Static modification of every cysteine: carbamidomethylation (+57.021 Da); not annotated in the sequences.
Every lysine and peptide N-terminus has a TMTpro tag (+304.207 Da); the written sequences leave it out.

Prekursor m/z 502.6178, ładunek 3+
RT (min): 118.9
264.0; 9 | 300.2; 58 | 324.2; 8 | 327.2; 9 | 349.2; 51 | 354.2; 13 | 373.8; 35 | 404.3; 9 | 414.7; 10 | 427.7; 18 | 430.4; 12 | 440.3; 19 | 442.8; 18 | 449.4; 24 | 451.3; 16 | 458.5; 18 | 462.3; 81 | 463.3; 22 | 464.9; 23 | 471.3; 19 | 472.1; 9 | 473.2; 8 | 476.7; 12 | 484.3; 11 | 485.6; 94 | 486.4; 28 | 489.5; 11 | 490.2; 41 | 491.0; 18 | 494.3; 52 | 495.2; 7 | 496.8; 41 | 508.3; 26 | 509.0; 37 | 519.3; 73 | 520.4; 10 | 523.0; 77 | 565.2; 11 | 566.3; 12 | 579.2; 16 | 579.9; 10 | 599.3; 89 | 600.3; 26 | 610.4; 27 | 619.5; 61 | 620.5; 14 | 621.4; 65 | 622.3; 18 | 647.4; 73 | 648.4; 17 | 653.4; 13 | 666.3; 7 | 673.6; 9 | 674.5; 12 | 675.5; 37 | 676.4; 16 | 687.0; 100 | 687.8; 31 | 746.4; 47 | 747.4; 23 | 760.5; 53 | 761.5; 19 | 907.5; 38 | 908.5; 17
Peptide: VDQLFHLSSR - 0.99
Modifications: only the fixed ones
Calculated mass: 1504.8323 Da
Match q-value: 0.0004
Order taken from the database: none
Fragment annotation:
599.3 y5+
462.3 y4+
523.0 b6++
647.4 b3+
519.3 b2+
300.2 y5++
760.5 b4+
494.3 y8++
349.2 y3+
746.4 y6+
496.8 precursor-H2O+++
907.5 b5+
373.8 y6++
600.3 y5+ isotope
747.4 y6+ isotope
463.3 y4+ isotope
761.5 b4+ isotope
908.5 b5+ isotope
648.4 b3+ isotope
430.4 y7++
520.4 b2+ isotope
404.3 b1+
666.3 b9++

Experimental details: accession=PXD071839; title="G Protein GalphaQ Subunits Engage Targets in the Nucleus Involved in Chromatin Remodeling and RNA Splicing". Sample origin: Homo sapiens. The sample: strain: HEK293A; material: cells; extract: streptavidin pulldown of biotinylated proteins; multiplexed conditions: Galphaq(Q209L)-TurboID, Galphaq(wild type)-TurboID, TurboID-CaaX control. For digestion, trypsin was used. Mass spectrometer Orbitrap Fusion, fragmentation CID. Expect fragment mass errors of up to 0.5 m/z.